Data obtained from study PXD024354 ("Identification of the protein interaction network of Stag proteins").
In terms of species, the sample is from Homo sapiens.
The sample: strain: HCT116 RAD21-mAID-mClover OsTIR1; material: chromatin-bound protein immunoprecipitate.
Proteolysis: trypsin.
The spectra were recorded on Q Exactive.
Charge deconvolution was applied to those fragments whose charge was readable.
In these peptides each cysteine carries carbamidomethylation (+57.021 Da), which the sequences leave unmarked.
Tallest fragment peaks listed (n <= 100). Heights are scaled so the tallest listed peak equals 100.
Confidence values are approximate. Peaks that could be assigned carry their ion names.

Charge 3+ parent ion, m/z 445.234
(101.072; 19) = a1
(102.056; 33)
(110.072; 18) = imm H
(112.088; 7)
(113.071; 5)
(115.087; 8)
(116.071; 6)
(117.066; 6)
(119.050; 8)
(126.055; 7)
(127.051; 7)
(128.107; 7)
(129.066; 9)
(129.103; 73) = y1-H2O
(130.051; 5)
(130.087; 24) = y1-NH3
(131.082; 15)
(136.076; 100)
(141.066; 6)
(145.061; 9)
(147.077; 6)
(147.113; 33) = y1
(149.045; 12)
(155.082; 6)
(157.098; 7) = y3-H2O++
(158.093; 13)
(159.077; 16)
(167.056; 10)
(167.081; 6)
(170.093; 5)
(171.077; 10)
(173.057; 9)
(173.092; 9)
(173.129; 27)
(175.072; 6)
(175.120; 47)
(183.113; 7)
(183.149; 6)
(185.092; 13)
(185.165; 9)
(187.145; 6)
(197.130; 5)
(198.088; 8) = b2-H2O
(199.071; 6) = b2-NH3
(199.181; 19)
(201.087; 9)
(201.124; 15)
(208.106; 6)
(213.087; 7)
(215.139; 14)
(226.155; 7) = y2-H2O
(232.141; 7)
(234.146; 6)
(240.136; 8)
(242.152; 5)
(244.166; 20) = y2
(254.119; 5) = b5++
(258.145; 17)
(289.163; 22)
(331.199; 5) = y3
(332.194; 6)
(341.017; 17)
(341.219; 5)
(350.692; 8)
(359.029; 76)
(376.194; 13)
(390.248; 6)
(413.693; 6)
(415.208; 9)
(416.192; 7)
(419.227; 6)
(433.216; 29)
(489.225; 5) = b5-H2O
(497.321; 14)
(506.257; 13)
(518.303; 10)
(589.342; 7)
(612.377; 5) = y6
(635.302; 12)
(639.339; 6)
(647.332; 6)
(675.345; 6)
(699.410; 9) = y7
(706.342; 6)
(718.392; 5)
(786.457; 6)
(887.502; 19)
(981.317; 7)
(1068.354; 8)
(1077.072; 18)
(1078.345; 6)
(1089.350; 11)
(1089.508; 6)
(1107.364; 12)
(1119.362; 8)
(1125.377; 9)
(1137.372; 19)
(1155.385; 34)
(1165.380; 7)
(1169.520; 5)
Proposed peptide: QSPGHQSPLASPK
Est. probability: 90%
Modified residues: none | Elemental formula: C57H92N18O19 | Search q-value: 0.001 | From protein: Zinc finger protein 687 (ZNF687, Q8N1G0) | Order not shown by the fragments: Q1-H5, P8-A10